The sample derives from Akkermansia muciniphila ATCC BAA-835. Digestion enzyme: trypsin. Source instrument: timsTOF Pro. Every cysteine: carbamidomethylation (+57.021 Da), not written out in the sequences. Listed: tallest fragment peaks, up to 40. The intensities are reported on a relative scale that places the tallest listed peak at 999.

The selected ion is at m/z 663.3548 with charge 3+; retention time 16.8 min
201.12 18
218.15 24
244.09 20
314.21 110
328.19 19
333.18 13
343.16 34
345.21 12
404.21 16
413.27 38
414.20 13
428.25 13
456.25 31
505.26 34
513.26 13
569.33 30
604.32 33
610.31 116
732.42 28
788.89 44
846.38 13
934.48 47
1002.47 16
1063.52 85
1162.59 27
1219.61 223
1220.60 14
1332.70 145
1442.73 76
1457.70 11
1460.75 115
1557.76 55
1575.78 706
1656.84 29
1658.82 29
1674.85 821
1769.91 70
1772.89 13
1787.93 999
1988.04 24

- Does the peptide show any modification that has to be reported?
  No, nothing to report.

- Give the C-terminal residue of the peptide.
  It is lysine (K).

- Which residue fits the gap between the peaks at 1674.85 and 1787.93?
  Here the gap is 113.08, a match for leucine or isoleucine (L/I) with its residue mass of 113.08.

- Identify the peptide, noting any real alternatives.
  SIIVDQLGVESDKVTADAK 99%

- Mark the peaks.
  201.12: b2
218.15: y2
244.09: DQ internal
314.21: b3
328.19: IVD internal
343.16: VDQ internal
404.21: y4
413.27: b4
414.20: DQLG internal
456.25: IVDQ internal
505.26: y5
604.32: y6
610.31: y12(2+)
732.42: y7
934.48: y9
1063.52: y10
1162.59: y11
1219.61: y12
1332.70: y13
1460.75: y14
1557.76: y15-H2O
1575.78: y15
1656.84: y16-H2O
1674.85: y16
1769.91: y17-H2O
1787.93: y17
1988.04: precursor

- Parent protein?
  Acyl carrier protein (acpP, B2UQS2), residues 12 to 30.

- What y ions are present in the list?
  y2, y4, y5, y6, y7, y9, y10, y11, y12, y13, y14, y15, y16 and y17.

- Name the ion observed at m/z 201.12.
  That's b2 at m/z 201.12, in other words the first 2 residues (SI), charge 1+.